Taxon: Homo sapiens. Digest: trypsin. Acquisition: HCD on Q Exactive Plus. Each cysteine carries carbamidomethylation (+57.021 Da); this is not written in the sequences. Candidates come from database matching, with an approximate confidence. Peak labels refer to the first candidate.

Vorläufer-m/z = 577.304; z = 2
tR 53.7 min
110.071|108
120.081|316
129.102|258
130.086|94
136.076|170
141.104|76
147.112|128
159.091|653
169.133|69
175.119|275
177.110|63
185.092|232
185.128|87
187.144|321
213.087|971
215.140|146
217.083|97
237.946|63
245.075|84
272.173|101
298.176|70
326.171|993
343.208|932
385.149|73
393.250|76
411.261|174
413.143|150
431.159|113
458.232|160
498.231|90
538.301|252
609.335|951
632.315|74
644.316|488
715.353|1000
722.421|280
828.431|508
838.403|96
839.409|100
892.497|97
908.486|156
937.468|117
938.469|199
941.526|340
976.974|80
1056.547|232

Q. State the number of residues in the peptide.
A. Residues: 10.

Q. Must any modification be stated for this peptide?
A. No reportable modification.

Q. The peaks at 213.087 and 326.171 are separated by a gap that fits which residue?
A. It works out to 113.084, which fits leucine or isoleucine (L/I) (residue mass 113.084).

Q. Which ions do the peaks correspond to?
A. imm. W 159.091, y1 175.119, a2 185.092, LA internal 185.128, b2 213.087, a3 298.176, b3 326.171, y3 343.208, y4 458.232, y5 644.316, y6 715.353, y7 828.431, y8 941.526, y9 1056.547

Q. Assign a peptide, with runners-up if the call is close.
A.
- PDLLAWDPAR, 99%

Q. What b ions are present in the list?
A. b2 and b3.